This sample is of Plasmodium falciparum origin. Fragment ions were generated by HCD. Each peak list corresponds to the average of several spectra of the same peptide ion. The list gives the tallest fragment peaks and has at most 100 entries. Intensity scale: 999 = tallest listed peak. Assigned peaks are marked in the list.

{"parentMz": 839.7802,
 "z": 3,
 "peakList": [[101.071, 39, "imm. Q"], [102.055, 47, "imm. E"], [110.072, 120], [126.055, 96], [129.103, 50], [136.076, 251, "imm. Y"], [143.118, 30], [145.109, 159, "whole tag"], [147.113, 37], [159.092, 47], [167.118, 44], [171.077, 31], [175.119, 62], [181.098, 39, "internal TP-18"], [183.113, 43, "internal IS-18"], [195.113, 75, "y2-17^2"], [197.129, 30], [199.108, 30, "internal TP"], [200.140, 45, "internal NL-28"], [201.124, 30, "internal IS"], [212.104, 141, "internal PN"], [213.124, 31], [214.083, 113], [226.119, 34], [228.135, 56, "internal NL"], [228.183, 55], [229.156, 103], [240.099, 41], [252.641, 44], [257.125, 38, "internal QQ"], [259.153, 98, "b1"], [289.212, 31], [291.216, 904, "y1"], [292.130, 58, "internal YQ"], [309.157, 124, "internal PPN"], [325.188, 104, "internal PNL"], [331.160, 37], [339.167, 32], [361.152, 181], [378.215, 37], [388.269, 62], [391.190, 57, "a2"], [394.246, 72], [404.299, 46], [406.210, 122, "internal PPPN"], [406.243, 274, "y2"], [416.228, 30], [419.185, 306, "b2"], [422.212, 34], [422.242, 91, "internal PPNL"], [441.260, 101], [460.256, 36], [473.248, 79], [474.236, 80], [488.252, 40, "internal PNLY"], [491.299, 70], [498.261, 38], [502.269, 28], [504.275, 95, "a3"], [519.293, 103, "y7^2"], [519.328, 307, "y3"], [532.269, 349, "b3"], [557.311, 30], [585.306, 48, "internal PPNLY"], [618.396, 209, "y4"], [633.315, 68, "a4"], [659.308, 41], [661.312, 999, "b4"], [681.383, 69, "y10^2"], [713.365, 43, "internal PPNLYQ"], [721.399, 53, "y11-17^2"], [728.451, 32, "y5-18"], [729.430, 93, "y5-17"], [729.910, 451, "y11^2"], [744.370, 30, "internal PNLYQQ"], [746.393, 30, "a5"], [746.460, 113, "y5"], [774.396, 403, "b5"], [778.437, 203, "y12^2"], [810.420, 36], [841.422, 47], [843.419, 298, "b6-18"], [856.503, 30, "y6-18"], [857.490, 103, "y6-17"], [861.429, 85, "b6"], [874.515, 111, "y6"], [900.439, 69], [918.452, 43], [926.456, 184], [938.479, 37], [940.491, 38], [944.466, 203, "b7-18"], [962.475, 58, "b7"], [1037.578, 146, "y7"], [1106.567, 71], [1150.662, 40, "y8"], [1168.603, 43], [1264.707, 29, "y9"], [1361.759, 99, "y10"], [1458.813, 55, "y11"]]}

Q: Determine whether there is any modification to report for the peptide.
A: Yes, it is modified: an iTRAQ 4-plex tag on the N-terminus, carbamidomethylation on C2 and an iTRAQ 4-plex tag on K19.

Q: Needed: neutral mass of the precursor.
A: The expression (m/z − 1.00728) × 3 evaluates to 2516.319 Da.

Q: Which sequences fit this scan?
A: (+144.10)-NC(+57.02)IEISTPPPNLYQQVIDK(+144.10)
Match confidence: confident
Also possible: none found

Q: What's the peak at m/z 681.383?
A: m/z 681.383 corresponds to y10^2, i.e. the last 10 residues (PNLYQQVIDK), charge 2+.